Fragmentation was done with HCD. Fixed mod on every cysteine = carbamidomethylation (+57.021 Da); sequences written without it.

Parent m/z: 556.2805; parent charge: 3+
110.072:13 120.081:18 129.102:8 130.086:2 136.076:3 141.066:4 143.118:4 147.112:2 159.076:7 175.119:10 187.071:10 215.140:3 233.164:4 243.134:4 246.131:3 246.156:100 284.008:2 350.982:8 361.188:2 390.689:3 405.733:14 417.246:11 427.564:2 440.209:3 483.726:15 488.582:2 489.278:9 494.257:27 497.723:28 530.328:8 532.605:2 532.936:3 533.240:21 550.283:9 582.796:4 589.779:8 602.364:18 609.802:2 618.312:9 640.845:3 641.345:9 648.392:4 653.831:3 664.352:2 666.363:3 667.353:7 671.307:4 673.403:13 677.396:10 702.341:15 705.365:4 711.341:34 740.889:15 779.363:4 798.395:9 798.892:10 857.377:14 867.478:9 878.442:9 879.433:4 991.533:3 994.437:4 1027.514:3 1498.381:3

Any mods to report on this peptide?
None.

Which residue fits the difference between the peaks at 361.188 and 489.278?
The gap equals 128.090 and corresponds to lysine (K), which has a residue mass of 128.095.

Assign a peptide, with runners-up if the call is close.
ADAEQRGEHALKDAR
Estimated confidence: confident
Alternative assignments: none

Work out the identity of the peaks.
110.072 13 imm H
120.081 18 unassigned
129.102 8 unassigned
130.086 2 unassigned
136.076 3 unassigned
141.066 4 unassigned
143.118 4 unassigned
147.112 2 unassigned
159.076 7 a2+
175.119 10 y1+
187.071 10 b2+
215.140 3 unassigned
233.164 4 unassigned
243.134 4 unassigned
246.131 3 unassigned
246.156 100 y2+
284.008 2 unassigned
350.982 8 unassigned
361.188 2 y3+
390.689 3 unassigned
405.733 14 y7++
417.246 11 unassigned
427.564 2 unassigned
440.209 3 unassigned
483.726 15 unassigned
488.582 2 unassigned
489.278 9 y4+
494.257 27 y13+++
497.723 28 b9++
530.328 8 unassigned
532.605 2 y14+++
532.936 3 y14+++ isotope
533.240 21 b10++
550.283 9 precursor-H2O+++
582.796 4 unassigned
589.779 8 b11++
602.364 18 y5+
609.802 2 unassigned
618.312 9 unassigned
640.845 3 y11++
641.345 9 unassigned
648.392 4 unassigned
653.831 3 b12++
664.352 2 unassigned
666.363 3 unassigned
667.353 7 unassigned
671.307 4 b6+
673.403 13 y6+
677.396 10 unassigned
702.341 15 b13-H2O++
705.365 4 y12++
711.341 34 b13++
740.889 15 y13++
779.363 4 unassigned
798.395 9 y14++
798.892 10 y14++ isotope
857.377 14 b8+
867.478 9 unassigned
878.442 9 unassigned
879.433 4 unassigned
991.533 3 unassigned
994.437 4 b9+
1027.514 3 unassigned
1498.381 3 unassigned